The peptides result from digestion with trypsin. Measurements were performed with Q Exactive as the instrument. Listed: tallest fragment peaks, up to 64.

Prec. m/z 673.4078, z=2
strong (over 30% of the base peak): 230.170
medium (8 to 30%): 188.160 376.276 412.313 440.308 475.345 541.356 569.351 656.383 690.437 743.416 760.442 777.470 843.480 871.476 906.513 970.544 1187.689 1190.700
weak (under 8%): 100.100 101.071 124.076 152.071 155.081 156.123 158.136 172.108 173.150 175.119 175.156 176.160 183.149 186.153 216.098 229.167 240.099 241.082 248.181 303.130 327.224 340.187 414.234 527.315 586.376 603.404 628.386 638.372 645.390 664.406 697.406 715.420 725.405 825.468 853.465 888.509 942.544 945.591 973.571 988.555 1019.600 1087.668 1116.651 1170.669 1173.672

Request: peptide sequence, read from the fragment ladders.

At charge 2+, a precursor m/z of 673.4078 gives a neutral mass of 1344.801 Da.

Start at 19.018 (water plus a proton) and follow the y series from the C-terminus:
y1 376.276: +357.258 = K(+229.16)
y2 475.345: +99.069 = V
y3 603.404: +128.059 = Q
y4 690.437: +87.033 = S
y5 777.470: +87.033 = S
y6 906.513: +129.043 = E
y7 1019.600: +113.087 = L/I
End of the y ladder to MH+: 326.21 = P with the terminal +229.16

Stepping through the b ions from the N-terminus, beginning from a proton (1.007):
b1 327.224: +326.217 = P with the terminal +229.16
b2 440.308: +113.084 = L/I
b3 569.351: +129.043 = E
b4 656.383: +87.032 = S
b5 743.416: +87.033 = S
b6 871.476: +128.060 = Q
b7 970.544: +99.068 = V
How far from the last b ion to MH+ minus water? 357.25 = K(+229.16)

Calculated mass 1344.802 Da; matched peptide [+229.1629]-PLESSQVK[+229.1629]. The mass differences alone cannot distinguish L from I.

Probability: 99%
Assigned peaks: 376.276 -> y1+ | 475.345 -> y2+ | 603.404 -> y3+ | 690.437 -> y4+ | 777.470 -> y5+ | 906.513 -> y6+ | 1019.600 -> y7+ | 327.224 -> b1+ | 440.308 -> b2+ | 569.351 -> b3+ | 656.383 -> b4+ | 743.416 -> b5+ | 871.476 -> b6+ | 970.544 -> b7+ | 586.376 -> y3-NH3+ | 760.442 -> y5-NH3+ | 888.509 -> y6-H2O+ | 638.372 -> b4-H2O+ | 725.405 -> b5-H2O+ | 853.465 -> b6-H2O+ | 412.313 -> a2+ | 541.356 -> a3+ | 628.386 -> a4+ | 715.420 -> a5+ | 843.480 -> a6+ | 942.544 -> a7+ | 664.406 -> precursor-H2O++ | 216.098 -> internal SQ | 303.130 -> internal SSQ | 101.071 -> Q immonium | 230.170 -> whole tag